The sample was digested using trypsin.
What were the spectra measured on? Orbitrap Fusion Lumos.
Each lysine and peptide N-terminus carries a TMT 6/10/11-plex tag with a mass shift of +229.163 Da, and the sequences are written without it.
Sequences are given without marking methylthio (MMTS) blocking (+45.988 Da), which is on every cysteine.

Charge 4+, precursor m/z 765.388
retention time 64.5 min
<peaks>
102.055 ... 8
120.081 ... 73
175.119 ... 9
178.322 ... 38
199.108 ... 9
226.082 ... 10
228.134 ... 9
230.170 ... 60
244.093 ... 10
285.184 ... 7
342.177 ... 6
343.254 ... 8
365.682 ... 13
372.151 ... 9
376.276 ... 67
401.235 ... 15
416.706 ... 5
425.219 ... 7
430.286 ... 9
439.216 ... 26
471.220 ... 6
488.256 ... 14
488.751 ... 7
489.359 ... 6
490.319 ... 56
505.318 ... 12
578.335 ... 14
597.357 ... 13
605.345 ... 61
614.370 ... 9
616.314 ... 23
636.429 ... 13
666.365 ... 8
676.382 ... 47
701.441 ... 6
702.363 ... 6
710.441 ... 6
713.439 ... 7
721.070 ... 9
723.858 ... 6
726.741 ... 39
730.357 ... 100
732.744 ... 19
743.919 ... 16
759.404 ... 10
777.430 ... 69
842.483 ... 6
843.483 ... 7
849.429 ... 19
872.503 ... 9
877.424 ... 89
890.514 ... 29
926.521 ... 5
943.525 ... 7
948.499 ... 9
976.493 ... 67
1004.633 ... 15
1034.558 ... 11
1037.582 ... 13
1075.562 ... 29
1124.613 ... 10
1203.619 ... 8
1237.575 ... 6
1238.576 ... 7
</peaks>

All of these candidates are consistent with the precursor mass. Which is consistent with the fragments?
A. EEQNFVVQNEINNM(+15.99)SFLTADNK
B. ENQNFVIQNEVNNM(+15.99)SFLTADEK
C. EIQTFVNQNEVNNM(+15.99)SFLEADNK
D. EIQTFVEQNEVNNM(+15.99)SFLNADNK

Which one? A, EEQNFVVQNEINNM(+15.99)SFLTADNK. Count of matched b and y ions: 15 for A, 2 for B, 4 for C and 4 for D.

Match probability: 99%
Matched peaks:
| m/z | ion |
|---|---|
| 376.28 | y1 |
| 490.32 | y2 |
| 605.35 | y3 |
| 676.38 | y4 |
| 777.43 | y5 |
| 890.51 | y6 |
| 1037.58 | y7 |
| 1124.61 | y8 |
| 488.26 | b2 |
| 616.31 | b3 |
| 730.36 | b4 |
| 877.42 | b5 |
| 976.49 | b6 |
| 1075.56 | b7 |
| 1203.62 | b8 |
| 872.50 | y6-H2O |
| 702.36 | a4 |
| 849.43 | a5 |
| 948.50 | a6 |
| 226.08 | internal NE-H2O |
| 228.13 | internal VQ |
| 244.09 | internal NE |
| 342.18 | internal VQN |
| 372.15 | internal EQN |
| 471.22 | internal VQNE |
| 102.06 | imm. E |
| 120.08 | imm. F |
| 230.17 | intact tag |